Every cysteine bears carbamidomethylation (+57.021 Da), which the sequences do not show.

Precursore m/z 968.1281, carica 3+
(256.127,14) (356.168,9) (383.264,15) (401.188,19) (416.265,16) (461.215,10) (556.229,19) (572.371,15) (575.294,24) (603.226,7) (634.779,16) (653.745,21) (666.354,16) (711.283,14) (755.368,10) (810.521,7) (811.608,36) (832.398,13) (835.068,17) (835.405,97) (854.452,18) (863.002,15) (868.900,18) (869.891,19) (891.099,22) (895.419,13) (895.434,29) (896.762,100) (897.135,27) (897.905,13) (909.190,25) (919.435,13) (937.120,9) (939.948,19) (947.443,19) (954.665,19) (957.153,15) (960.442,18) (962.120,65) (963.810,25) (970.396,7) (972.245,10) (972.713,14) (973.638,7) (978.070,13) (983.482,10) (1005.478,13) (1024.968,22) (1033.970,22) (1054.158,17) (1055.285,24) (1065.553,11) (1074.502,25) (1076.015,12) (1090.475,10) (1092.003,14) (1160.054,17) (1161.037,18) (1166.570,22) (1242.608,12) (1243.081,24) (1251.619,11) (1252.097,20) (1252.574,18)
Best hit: unknown
Observed mass: 2901.362 Da

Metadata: Digest: trypsin. The data come from timsTOF Pro.